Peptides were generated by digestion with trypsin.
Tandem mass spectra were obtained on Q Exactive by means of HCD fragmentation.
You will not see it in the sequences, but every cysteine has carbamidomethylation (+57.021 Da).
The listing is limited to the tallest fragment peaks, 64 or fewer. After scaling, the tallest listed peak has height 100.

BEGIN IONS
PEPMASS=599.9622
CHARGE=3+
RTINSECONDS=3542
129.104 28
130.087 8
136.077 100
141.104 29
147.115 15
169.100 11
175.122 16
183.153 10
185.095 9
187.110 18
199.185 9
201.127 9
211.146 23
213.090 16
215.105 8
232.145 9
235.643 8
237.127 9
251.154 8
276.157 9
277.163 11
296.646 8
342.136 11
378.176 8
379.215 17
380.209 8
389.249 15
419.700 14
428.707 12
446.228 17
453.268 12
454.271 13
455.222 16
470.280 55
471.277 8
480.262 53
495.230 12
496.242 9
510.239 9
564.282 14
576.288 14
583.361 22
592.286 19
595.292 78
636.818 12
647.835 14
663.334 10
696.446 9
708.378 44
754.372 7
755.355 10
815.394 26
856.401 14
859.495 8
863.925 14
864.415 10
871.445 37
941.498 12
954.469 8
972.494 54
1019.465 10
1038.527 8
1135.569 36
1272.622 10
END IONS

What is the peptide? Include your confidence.
APDELHYTYLDTFGR
Confidence: confident
Close rivals: nothing close

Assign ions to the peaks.
m/z 136.077: imm(Y)
m/z 141.104: a(2)+
m/z 169.100: b(2)+
m/z 175.122: y(1)+
m/z 185.095: internal PD-CO
m/z 213.090: internal PD
m/z 232.145: y(2)+
m/z 251.154: internal LH
m/z 342.136: internal PDE
m/z 379.215: y(3)+
m/z 455.222: internal PDEL
m/z 480.262: y(4)+
m/z 495.230: internal DELH
m/z 592.286: internal PDELH
m/z 595.292: y(5)+
m/z 636.818: y(10)++
m/z 708.378: y(6)+
m/z 815.394: y(13)++
m/z 863.925: y(14)++
m/z 871.445: y(7)+
m/z 972.494: y(8)+
m/z 1135.569: y(9)+
m/z 1272.622: y(10)+

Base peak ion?
The ion at m/z 136.077 is imm(Y), corresponding to the immonium ion of tyrosine.

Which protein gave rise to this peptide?
Dolichyl-diphosphooligosaccharide--protein glycosyltransferase subunit 1 (RPN1, P04843), residues 392 to 406.